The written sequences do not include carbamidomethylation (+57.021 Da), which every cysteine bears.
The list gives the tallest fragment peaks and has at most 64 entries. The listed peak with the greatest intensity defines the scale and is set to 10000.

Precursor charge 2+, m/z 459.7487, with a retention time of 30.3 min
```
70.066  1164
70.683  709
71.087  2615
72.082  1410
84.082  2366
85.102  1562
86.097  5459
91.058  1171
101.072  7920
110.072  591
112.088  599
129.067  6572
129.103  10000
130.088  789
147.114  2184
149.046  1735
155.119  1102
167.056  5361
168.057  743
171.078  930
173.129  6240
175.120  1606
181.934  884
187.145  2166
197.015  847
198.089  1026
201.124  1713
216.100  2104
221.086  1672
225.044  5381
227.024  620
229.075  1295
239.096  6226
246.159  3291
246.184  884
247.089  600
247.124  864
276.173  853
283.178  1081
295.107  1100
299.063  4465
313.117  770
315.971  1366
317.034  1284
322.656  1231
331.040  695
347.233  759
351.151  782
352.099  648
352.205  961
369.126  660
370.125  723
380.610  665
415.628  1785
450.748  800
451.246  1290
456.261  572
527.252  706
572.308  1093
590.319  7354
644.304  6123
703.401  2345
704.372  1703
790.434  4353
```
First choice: GASLENTVK (secure, 99%)
PTMs: none | Theoretical neutral mass: 917.4818 Da | Precursor error: +1.1 ppm | Share of listed intensity explained: 42% | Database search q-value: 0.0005 | Measured neutral mass: 917.483 Da
Assigned peaks:
```
70.066  1164 [unknown]
70.683  709 [unknown]
71.087  2615 [unknown]
72.082  1410 [imm. V]
84.082  2366 [imm. K-NH3]
85.102  1562 [unknown]
86.097  5459 [imm. L/I]
91.058  1171 [unknown]
101.072  7920 [a2]
110.072  591 [unknown]
112.088  599 [unknown]
129.067  6572 [b2]
129.103  10000 [y1-H2O]
130.088  789 [y1-NH3]
147.114  2184 [y1]
149.046  1735 [unknown]
155.119  1102 [unknown]
167.056  5361 [unknown]
168.057  743 [unknown]
171.078  930 [unknown]
173.129  6240 [unknown]
175.120  1606 [unknown]
181.934  884 [unknown]
187.145  2166 [unknown]
197.015  847 [unknown]
198.089  1026 [b3-H2O]
201.124  1713 [unknown]
216.100  2104 [b3]
221.086  1672 [unknown]
225.044  5381 [unknown]
227.024  620 [unknown]
229.075  1295 [unknown]
239.096  6226 [unknown]
246.159  3291 [unknown]
246.184  884 [y2]
247.089  600 [unknown]
247.124  864 [unknown]
276.173  853 [unknown]
283.178  1081 [unknown]
295.107  1100 [unknown]
299.063  4465 [unknown]
313.117  770 [unknown]
315.971  1366 [unknown]
317.034  1284 [unknown]
322.656  1231 [unknown]
331.040  695 [unknown]
347.233  759 [y3]
351.151  782 [unknown]
352.099  648 [unknown]
352.205  961 [y6²⁺]
369.126  660 [unknown]
370.125  723 [unknown]
380.610  665 [unknown]
415.628  1785 [unknown]
450.748  800 [precursor-H2O²⁺]
451.246  1290 [unknown]
456.261  572 [unknown]
527.252  706 [unknown]
572.308  1093 [y5-H2O]
590.319  7354 [y5]
644.304  6123 [unknown]
703.401  2345 [y6]
704.372  1703 [unknown]
790.434  4353 [y7]
```

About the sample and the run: The enzyme used for digestion was trypsin. Instrument of acquisition: Q Exactive.